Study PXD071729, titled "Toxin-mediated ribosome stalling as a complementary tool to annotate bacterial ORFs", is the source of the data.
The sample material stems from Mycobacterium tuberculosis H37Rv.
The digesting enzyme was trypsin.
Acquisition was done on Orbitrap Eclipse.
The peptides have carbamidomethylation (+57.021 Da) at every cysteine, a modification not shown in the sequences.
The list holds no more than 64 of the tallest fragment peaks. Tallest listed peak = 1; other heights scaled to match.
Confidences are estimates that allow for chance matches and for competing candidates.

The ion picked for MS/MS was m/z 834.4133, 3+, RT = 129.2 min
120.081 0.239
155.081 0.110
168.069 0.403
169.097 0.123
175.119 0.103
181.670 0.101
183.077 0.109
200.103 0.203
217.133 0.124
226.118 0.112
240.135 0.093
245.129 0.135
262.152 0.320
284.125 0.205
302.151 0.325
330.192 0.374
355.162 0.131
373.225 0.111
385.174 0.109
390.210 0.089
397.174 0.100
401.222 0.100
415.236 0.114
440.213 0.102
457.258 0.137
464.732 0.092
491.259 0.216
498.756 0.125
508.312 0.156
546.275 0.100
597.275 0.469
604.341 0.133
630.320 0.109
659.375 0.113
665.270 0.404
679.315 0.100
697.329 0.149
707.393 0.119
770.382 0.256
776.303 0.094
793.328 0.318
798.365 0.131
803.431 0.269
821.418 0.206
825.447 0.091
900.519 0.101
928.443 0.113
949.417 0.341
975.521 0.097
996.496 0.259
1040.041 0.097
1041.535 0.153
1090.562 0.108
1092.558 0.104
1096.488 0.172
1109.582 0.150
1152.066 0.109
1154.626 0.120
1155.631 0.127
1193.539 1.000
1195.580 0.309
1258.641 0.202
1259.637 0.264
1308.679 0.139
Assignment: AQPPSLLTTDNGLPFGVQGACDSR
Estimated confidence: strong
Could also be: none
Error: +6.6 ppm | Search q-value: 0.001 | Protein: Probable lipase LipD (lipD, P95290) | Protein positions: 22-45 | Protein's organism: Mycobacterium tuberculosis | Observed mass: 2500.218 Da | Stretches of unproven order: A1-Q2, P3-L13, G16-V17, G19-D22
Matched peaks: 1193.539 [y(11)]; 597.275 [y(11)(2+)]; 665.270 [y(6)]; 949.417 [y(9)]; 302.151 [internal PFG]; 262.152 [y(2)]; 793.328 [y(7)]; 120.081 [imm(F)]; 200.103 [b(2)]; 1096.488 [y(10)]; 508.312 [internal PPSLL]; 1308.679 [b(13)]; 245.129 [y(2)-17]; 415.236 [internal GLPF]; 183.077 [b(2)-17]; 175.119 [y(1)]; 401.222 [internal PFGV]; 776.303 [y(7)-17]